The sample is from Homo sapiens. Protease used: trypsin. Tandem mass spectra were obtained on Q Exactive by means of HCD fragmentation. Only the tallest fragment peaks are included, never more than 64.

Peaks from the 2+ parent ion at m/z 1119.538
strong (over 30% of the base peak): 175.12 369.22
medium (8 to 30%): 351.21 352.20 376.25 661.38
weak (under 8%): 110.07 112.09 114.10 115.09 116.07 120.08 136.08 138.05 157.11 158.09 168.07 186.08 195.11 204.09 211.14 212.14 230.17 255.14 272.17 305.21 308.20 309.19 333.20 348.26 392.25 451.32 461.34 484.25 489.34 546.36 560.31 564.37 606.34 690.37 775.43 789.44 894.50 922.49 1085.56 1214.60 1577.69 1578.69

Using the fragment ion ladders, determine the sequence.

A neutral mass of 2237.061 Da follows from the precursor at m/z 1119.538 with charge 2+.

y ladder, starting at 19.018 for water plus a proton, read from the C-terminus:
y1 175.12: +156.10 = R
y2 272.17: +97.05 = P
y3 369.22: +97.05 = P
y4 484.25: +115.03 = D
y? 1577.69: +1093.44 = residues not identified by this step
Step from the last y ion to MH+: 660.38 = residues not identified by this step

b ions read from the N-terminal end; the starting point is a proton (1.007):
b1 376.25: +375.24 = A with the terminal +304.21
b2 489.34: +113.09 = L/I
b3 546.36: +57.02 = G
b4 661.38: +115.02 = perhaps D
b5 775.43: +114.05 = N
b6 922.49: +147.06 = F
b7 1085.56: +163.07 = Y
b8 1214.60: +129.04 = E

b 1214.60 plus y 484.25 differs from the neutral mass plus two protons by 540.23 = residues not identified by this step

Sequence with mass gaps: [TMTpro]-ALG<115.02>NFYE<540.23>DPPR. Leu and Ile weigh the same, so both are written L.

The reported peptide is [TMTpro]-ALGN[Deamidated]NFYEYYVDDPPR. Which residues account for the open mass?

Gap 115.02 -> N[Deamidated] (115.027)
Gap 540.23 -> YYVD (540.222)
Whole peptide: calculated 2237.060 Da, measured 2237.061.

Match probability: 0.99
Assignments: 112.09 -> imm(R-NH3), 120.08 -> imm(F), 136.08 -> imm(Y), 157.11 -> y1-H2O, 158.09 -> y1-NH3, 175.12 -> y1, 195.11 -> PP internal, 255.14 -> y2-NH3, 272.17 -> y2, 305.21 -> tag ion, 348.26 -> a1, 351.21 -> y3-H2O, 352.20 -> y3-NH3, 369.22 -> y3, 376.25 -> b1, 461.34 -> a2, 484.25 -> y4, 489.34 -> b2, 546.36 -> b3, 661.38 -> b4, 775.43 -> b5, 894.50 -> a6, 922.49 -> b6, 1085.56 -> b7, 1214.60 -> b8, 1577.69 -> y12, 1578.69 -> y12 iso1